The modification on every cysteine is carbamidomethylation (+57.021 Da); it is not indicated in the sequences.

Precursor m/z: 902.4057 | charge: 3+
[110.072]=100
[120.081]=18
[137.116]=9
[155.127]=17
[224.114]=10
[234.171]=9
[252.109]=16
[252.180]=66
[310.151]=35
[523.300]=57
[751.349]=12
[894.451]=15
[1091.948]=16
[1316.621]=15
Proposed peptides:
- TAHNSEADLEESFNEHELEPSSPK[+8.0142], probability 0.60
Explained peaks:
imm. H: 110.072
y2: 252.180
y5: 523.300
b3: 310.151
imm. F: 120.081
y1: 155.127
int HN: 252.109
b19++: 1091.948
y8: 894.451
int HN-CO: 224.114
y1-H2O: 137.116
y2-H2O: 234.171

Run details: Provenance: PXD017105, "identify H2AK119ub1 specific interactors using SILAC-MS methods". Origin (species): Homo sapiens. Experimental condition: strain: HEK293T; material: nuclear extract pull-down; extract: mononucleosome pull-down, in-gel digest; bait: H2AK119ub1 mononucleosome and unmodified H2A mononucleosome mixed. The digestion used trypsin. Mass spectrometer: Q Exactive. Fragmentation method: HCD.